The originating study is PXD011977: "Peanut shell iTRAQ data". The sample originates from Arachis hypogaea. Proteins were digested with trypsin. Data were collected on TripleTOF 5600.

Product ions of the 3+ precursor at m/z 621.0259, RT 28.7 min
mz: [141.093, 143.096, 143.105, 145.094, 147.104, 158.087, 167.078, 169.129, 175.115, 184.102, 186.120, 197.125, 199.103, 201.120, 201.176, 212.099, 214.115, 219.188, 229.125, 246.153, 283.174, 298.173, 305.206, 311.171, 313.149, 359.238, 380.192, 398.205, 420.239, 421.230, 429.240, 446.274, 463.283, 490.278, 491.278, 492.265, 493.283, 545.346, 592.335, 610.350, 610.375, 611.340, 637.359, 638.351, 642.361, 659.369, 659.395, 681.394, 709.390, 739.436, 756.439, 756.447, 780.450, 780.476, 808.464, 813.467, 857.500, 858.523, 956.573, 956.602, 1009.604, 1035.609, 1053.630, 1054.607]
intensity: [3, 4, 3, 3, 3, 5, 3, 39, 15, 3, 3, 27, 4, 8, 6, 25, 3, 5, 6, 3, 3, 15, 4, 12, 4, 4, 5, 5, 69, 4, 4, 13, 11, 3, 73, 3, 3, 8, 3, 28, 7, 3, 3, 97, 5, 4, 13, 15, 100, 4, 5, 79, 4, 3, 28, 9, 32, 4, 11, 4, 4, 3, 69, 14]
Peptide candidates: {"[iTRAQ8plex]-DAFAVPVTPNVSLAR": "almost certain"}
Precursor mass error: +7.9 ppm
Bonds covered: 12 of 14
Taxon: Arachis hypogaea
Matched peaks:
246.15 y2
359.24 y3
446.27 y4
545.35 y5
659.40 y6
756.44 y7
857.50 y8
429.24 y8^2+
420.24 b1
491.28 b2
638.35 b3
709.39 b4
808.46 b5
229.13 y2-NH3
642.36 y6-NH3
1035.61 y10-H2O
463.28 a2
610.35 a3
681.39 a4
311.17 internal PNV
398.21 internal PNVS